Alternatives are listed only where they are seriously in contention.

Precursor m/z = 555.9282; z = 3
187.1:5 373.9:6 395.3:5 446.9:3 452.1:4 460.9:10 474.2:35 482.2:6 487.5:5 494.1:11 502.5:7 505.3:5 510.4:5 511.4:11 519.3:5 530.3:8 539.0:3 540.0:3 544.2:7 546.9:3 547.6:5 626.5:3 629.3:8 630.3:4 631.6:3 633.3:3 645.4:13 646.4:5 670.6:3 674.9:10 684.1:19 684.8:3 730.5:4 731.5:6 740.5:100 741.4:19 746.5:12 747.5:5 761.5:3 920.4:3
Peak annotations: 395.3 [y3]; 482.2 [y4]; 629.3 [y5]; 511.4 [y8++]; 626.5 [y10++]; 684.1 [y11++]; 740.5 [y12++]; 494.1 [y12+++]; 187.1 [b2]; 530.3 [b5]; 645.4 [b6]; 519.3 [b9++]; 746.5 [b13++]; 674.9 [y11-H2O++]; 630.3 [y5 13C]; 646.4 [b6 13C]
Ranking:
1. SVLDDDKTYFSGYR (prob. 0.99)
Formula: C74H108N18O26 | Calculated monoisotopic mass: 1664.7682 Da | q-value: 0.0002 | Neutral mass: 1664.763 Da

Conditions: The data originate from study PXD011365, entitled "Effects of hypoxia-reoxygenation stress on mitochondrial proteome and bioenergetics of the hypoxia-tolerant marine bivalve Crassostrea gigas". The sample was sourced from Magallana gigas. Recorded for this sample: material: gill mitochondria; extract: phosphoprotein-enriched mitochondrial proteins. The proteins underwent trypsin digestion. Dissociation method: CID. Fragment masses are of low resolution, good to about 0.5 m/z.